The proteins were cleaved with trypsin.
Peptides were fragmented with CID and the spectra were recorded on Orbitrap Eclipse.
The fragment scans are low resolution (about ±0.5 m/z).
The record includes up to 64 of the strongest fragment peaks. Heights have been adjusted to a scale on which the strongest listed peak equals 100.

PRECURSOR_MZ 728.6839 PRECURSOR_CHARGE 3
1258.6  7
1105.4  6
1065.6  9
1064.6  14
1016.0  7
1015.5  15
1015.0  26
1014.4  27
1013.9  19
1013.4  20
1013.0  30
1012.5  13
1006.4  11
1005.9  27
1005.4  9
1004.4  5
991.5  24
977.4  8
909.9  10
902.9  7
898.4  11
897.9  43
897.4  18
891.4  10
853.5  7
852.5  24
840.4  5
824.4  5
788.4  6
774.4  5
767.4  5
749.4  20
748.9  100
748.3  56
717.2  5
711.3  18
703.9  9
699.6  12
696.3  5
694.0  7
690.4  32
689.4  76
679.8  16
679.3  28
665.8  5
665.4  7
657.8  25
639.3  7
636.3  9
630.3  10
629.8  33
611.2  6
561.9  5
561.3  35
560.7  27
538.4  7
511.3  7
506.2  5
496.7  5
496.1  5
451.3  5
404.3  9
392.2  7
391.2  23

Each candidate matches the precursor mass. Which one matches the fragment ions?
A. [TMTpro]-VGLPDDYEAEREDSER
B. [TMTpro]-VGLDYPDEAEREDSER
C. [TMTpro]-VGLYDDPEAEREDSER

Option B, [TMTpro]-VGLDYPDEAEREDSER. Matched fragment ions of the b and y series: 10 for A, 12 for B and 10 for C.

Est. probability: 99%
Labelled peaks:
391.2,y3
392.2,y3 iso1
404.3,b1
496.7,y8^2+
506.2,y4
560.7,y9^2+
657.8,y11-H2O^2+
689.4,b4
690.4,b4 iso1
748.3,y12^2+
774.4,y6-NH3
852.5,b5
853.5,b5 iso1
897.9,b13^2+
991.5,y8
1005.9,b15^2+
1064.6,b7
1065.6,b7 iso1